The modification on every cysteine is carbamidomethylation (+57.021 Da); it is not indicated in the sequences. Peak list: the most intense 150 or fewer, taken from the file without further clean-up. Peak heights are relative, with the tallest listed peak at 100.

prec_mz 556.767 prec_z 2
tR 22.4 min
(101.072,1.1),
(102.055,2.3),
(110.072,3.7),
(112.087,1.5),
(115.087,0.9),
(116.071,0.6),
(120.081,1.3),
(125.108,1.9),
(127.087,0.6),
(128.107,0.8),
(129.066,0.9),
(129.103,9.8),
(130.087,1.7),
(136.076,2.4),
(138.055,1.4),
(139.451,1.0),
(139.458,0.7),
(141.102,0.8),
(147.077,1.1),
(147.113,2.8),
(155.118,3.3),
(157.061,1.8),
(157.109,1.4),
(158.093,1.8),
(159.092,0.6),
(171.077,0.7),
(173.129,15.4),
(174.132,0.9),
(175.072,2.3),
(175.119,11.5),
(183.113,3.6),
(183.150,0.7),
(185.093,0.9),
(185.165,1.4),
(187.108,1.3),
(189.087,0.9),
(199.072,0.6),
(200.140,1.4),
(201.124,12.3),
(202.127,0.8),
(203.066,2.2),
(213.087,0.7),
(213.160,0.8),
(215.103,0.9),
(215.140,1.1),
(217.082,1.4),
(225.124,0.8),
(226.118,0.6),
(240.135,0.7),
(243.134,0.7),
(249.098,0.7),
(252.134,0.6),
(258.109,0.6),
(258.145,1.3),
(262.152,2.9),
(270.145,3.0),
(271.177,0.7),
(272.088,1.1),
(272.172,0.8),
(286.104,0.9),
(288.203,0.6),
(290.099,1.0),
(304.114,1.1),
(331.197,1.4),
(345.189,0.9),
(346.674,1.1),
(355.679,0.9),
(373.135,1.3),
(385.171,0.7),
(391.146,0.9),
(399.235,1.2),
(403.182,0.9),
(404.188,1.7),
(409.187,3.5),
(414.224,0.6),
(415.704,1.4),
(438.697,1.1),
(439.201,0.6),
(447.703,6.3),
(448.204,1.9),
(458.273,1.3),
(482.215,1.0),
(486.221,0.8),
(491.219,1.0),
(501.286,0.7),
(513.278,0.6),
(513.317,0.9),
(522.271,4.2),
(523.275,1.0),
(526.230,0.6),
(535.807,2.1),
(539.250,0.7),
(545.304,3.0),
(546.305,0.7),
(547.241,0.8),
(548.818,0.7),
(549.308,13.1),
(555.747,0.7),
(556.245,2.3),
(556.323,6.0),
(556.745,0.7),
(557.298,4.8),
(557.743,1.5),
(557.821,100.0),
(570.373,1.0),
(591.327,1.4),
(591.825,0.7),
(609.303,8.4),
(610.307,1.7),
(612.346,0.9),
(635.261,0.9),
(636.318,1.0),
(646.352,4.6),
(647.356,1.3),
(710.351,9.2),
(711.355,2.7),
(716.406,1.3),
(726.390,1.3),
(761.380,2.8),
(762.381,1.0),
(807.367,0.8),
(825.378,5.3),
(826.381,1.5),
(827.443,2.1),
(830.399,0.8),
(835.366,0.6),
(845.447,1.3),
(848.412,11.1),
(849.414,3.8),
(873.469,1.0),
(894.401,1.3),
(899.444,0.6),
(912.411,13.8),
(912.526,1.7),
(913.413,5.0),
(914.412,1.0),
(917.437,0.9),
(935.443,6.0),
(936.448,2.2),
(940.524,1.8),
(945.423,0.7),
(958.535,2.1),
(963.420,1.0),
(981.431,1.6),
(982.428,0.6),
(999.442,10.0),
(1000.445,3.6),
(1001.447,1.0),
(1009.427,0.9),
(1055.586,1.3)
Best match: LSSDTSLM[+15.9949]SR
Reliability: near certain
Calculated mass: 1111.5179 Da; Backbone bonds with an ion: 9 of 9; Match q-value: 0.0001; Source protein: Antigen peptide transporter 2 (Tap2, P36371); Residues: 252-261; Precursor neutral mass: 1111.519 Da
Identified fragments:
- y1 +R, 175.119
- y2 +S, 262.152
- y3 +M[+15.9949], 409.187
- y4 +L, 522.271
- y5 +S, 609.303
- y6 +T, 710.351
- y6^2, 355.679
- y7 +D, 825.378
- y8 +S, 912.411
- y9 +S, 999.442
- b2 +LS, 201.124
- b4 +SD, 403.182
- y1-H2O, 157.109
- y1-NH3, 158.093
- y3-CH4SO, 345.189
- y4-CH4SO, 458.273
- y5-CH4SO, 545.304
- y6-CH4SO, 646.352
- y6-H2O^2, 346.674
- y7-CH4SO, 761.380
- y7-H2O, 807.367
- y7-H2O^2, 404.188
- y8-CH4SO, 848.412
- y8-H2O, 894.401
- y8-H2O^2, 447.703
- y9-CH4SO, 935.443
- y9-H2O, 981.431
- y9-H2O^2, 491.219
- b2-H2O, 183.113
- b3-H2O, 270.145
- b4-H2O, 385.171
- b5-H2O, 486.221
- a2, 173.129
- internal-SS-CO, 147.077
- internal-SS-H2O, 157.061
- internal-TS-H2O, 171.077
- internal-SS, 175.072
- internal-TS, 189.087
- internal-DT-H2O, 199.072
- internal-SD, 203.066
- internal-DT, 217.082
- internal-SSD-H2O, 272.088
- internal-SDT-H2O, 286.104
- internal-SSD, 290.099
- internal-SDT, 304.114
- internal-SSDT, 391.146
- immonium R-NH3, 112.087
- a2+i, 174.132
- b2+i, 202.127
- y8-H2O^2+i, 448.204
- y4+i, 523.275
- y5-CH4SO+i, 546.305
- y5+i, 610.307
- y6-CH4SO+i, 647.356
- y6+i, 711.355
- y7-CH4SO+i, 762.381
- y7+i, 826.381
- y8-CH4SO+i, 849.414
- y8+i, 913.413
- y8+2i, 914.412
- y9-CH4SO+i, 936.448
- y9-H2O+i, 982.428
- y9+i, 1000.445
- y9+2i, 1001.447

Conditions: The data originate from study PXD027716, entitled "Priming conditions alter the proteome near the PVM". The material is from Mus musculus. The digestion used trypsin. Precursors were fragmented using HCD; instrument: Q Exactive HF.